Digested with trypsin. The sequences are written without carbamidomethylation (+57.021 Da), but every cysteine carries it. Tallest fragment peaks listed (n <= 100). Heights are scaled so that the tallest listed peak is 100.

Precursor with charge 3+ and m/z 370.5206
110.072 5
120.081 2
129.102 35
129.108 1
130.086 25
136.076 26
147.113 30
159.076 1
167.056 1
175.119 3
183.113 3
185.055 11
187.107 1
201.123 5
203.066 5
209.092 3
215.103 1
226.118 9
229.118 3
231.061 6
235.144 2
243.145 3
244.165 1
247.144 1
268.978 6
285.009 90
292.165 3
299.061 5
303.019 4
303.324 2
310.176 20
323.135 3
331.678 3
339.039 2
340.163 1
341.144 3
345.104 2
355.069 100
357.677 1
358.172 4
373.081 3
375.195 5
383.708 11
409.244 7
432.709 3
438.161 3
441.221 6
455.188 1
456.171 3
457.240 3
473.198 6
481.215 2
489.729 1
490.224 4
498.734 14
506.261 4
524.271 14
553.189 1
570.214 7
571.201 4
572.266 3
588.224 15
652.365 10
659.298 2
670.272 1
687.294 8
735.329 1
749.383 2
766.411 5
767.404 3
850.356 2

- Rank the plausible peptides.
  IDDNKDVYK 99%

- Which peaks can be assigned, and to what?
  129.102 is y1-H2O, 147.113 is y1, 136.076 is Y immonium, 130.086 is y1-NH3, 310.176 is y2, 498.734 is y8^2, 524.271 is y4, 383.708 is y6^2, 652.365 is y5, 409.244 is y3, 441.221 is y7^2, 473.198 is int. DDNK, 375.195 is y6-NH3^2, 766.411 is y6, 201.123 is a2, 358.172 is int. DNK, 490.224 is y8-NH3^2, 506.261 is y4-H2O, 457.240 is int. NKDV, 229.118 is b2, 292.165 is y2-H2O, 432.709 is y7-NH3^2, 749.383 is y6-NH3, 345.104 is int. DDN, 489.729 is y8-H2O^2

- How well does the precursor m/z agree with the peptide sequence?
  The mass error is -0.1 ppm, as the calculated m/z is 370.5206.

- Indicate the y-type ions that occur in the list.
  y1, y2, y3, y4, y5, y6, y7 and y8.

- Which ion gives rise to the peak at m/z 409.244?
  The peak at m/z 409.244 is y3: the last 3 residues (VYK), charge 1+.

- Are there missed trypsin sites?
  1; cleavage was missed after K5.